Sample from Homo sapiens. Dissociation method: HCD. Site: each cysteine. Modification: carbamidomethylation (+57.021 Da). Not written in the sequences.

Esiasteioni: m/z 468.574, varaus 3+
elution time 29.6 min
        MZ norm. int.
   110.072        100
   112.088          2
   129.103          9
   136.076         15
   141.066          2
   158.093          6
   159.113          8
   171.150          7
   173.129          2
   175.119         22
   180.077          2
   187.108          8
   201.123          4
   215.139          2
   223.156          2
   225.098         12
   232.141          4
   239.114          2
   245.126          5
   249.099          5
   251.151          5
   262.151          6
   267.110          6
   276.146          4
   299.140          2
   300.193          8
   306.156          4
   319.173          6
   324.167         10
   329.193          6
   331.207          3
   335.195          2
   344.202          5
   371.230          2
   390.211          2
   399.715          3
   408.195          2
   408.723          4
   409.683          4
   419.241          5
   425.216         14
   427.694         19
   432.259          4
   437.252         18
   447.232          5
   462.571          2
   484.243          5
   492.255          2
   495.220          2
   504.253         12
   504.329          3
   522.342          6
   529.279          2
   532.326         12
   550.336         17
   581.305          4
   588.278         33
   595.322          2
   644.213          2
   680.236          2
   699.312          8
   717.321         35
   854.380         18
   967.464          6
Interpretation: HSVLIHEYYSR, 99%
Modifications: none; Formula: C64H94N18O18; Calculated monoisotopic mass: 1402.6993 Da; Intensity explained: 81%; Taxon: Homo sapiens; Neutral mass: 1402.700 Da; Order taken from the database: H1-S2
Identified fragments:
m/z 110.072: Imm-H
m/z 112.088: Imm-R-NH3
m/z 136.076: Imm-Y
m/z 158.093: y1-NH3
m/z 159.113: int. SV-CO
m/z 175.119: y1
m/z 187.108: int. SV
m/z 223.156: int. IH-CO
m/z 225.098: b2
m/z 239.114: int. HE-CO
m/z 245.126: y2-NH3
m/z 249.099: int. HE-H2O
m/z 251.151: int. IH
m/z 262.151: y2
m/z 267.110: int. HE
m/z 300.193: int. SVL
m/z 306.156: b3-H2O
m/z 324.167: b3
m/z 335.195: b6-H2O^2
m/z 344.202: b6^2
m/z 399.715: b7-H2O^2
m/z 408.723: b7^2
m/z 419.241: b4-H2O
m/z 425.216: y3
m/z 427.694: y6^2
m/z 437.252: b4
m/z 462.571: prec-H2O^3
m/z 522.342: a5
m/z 532.326: b5-H2O
m/z 550.336: b5
m/z 581.305: y9-H2O^2
m/z 588.278: y4
m/z 699.312: y5-H2O
m/z 717.321: y5
m/z 854.380: y6
m/z 967.464: y7